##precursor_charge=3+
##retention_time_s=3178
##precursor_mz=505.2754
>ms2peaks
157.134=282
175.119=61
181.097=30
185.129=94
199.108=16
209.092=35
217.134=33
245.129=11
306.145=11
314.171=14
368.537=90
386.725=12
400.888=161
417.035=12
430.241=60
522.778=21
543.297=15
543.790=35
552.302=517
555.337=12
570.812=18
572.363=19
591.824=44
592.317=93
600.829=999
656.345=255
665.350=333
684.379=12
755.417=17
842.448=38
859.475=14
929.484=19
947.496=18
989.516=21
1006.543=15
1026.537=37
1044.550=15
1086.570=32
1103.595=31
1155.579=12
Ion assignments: 175.119 is y1 +R, 572.363 is y4 +QLR, 386.725 is y6^2 +AE, 859.475 is y7 +S, 430.241 is y7^2, 1006.543 is y8 +F, 1103.595 is y9 +P, 552.302 is y9^2, 600.829 is y10^2 +P, 400.888 is y10^3, 665.350 is y11^2 +E, 185.129 is b2 +AI, 314.171 is b3 +E, 555.337 is y4-17, 684.379 is y5-17, 755.417 is y6-17, 842.448 is y7-17, 989.516 is y8-17, 1086.570 is y9-17, 543.297 is y9-18^2, 543.790 is y9-17^2, 591.824 is y10-18^2, 592.317 is y10-17^2, 656.345 is y11-18^2, 157.134 is a2, 217.134 is internal-PF-28, 245.129 is internal-PF, 306.145 is internal-FSA
Possible sequences:
1. AIEPPFSAEQLRR | 99%
Modifications: none
Elemental formula: C67H108N20O20
Precursor error: -0.3 ppm
Share of listed intensity explained: 91%
Bond coverage: 8 of 12
Protein match: DNA replication licensing factor MCM6 (MCM6, P53091)
Residues: 741-753
Protein's organism: Saccharomyces cerevisiae
Observed mass: 1512.804 Da
Specificity: one end was not made by the enzyme

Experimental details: Source species: Saccharomyces cerevisiae. Conditions of this sample: run type: fraction series; material: purified MCM2-7 double hexamer-Sld3/Sld7 protein complex; treatment: BS3 crosslinking; dose: 5 mM BS3; extract: tryptic peptides, size exclusion enriched crosslinked peptides; fraction: SEC fraction 10. The protease used was trypsin. Acquired on Orbitrap Fusion Lumos.